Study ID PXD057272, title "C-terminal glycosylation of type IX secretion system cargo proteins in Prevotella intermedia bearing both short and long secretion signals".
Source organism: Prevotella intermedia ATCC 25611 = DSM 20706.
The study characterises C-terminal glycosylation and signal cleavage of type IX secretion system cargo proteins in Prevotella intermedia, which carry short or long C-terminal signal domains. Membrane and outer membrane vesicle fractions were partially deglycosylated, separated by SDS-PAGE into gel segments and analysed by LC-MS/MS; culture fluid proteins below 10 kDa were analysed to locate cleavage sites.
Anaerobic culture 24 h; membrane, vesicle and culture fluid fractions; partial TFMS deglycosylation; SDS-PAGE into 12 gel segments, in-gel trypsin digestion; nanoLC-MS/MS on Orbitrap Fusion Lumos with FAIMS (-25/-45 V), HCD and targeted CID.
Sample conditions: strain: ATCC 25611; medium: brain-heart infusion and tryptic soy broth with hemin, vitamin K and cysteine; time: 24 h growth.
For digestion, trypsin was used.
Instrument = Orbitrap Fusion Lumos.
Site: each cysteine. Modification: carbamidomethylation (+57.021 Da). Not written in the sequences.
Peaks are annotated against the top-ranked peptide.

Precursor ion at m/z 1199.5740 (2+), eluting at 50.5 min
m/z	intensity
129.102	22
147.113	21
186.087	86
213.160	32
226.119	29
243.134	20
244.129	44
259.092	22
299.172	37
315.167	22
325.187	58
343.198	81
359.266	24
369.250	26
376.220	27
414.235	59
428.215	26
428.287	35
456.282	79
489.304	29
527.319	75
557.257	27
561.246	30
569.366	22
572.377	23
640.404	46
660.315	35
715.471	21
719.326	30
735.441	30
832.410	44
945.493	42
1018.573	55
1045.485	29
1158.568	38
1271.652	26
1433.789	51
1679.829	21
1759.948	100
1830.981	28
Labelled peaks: 147.113: y1 +K | 359.266: y3 +LV | 572.377: y5 +NV | 735.441: y6 +Y | 1018.573: y8 +PW | 186.087: b2 +AN | 299.172: b3 +I | 428.215: b4 +E | 557.257: b5 +E | 129.102: y1-H2O | 561.246: int YNPW | 660.315: int PWYNV
Best match: ANIEEVGAGDM[+15.9949]YNPWYNVLVK (good, 90%)
Monoisotopic mass: 2397.1311 Da; Mass error: +1.0 ppm; Intensity explained: 27%; Bonds covered: 9 of 20; Observed mass: 2397.133 Da
Probably mixed in: EKVVIAPASAPVTEYELIIAGTK/2 at m/z 1200.17, with 376.220: y4 | 456.282: b4 | 489.304: y5 | 569.366: b5 | 640.404: b6 | 715.471: y7 | 1433.789: y13 | 1759.948: y17 | 1830.981: y18